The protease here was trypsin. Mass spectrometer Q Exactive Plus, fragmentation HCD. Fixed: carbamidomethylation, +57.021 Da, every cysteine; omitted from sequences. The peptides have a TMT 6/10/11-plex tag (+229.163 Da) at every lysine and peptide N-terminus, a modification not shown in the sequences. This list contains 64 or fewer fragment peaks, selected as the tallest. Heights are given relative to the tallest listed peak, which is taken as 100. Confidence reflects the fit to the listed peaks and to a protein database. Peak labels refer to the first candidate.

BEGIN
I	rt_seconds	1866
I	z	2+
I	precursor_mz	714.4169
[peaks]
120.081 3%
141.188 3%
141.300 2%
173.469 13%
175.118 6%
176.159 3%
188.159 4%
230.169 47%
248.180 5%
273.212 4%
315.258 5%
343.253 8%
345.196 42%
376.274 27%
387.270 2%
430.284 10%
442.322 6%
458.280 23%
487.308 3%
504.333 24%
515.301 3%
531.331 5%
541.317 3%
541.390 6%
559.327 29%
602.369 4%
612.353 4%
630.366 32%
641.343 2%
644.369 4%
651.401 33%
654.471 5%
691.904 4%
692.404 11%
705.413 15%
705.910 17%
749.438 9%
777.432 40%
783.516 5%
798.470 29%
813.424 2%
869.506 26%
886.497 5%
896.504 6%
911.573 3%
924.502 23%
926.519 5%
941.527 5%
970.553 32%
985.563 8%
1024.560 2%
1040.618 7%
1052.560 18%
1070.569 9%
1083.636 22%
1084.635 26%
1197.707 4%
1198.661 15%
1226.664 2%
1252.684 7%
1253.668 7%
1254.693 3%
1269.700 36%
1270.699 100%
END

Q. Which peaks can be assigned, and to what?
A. imm F = 120.081, cleaved tag = 230.169, b1 = 345.196, y1 = 376.274, a2 = 430.284, b2 = 458.280, y2-17 = 487.308, y2 = 504.333, a3 = 531.331, b3-18 = 541.317, b3 = 559.327, a4 = 602.369, b4-18 = 612.353, b4 = 630.366, y3 = 651.401, precursor-18^2+ = 705.413, precursor-17^2+ = 705.910, a5 = 749.438, b5 = 777.432, y4 = 798.470, y5 = 869.506, a6 = 896.504, b6 = 924.502, y6 = 970.553, a7 = 1024.560, b7 = 1052.560, y7 = 1083.636, y7 isotope = 1084.635

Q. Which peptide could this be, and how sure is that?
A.
1. DLTAFFQK (confidence 0.99)

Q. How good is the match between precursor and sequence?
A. theoretical_mz=714.4186; error=-2.3 ppm.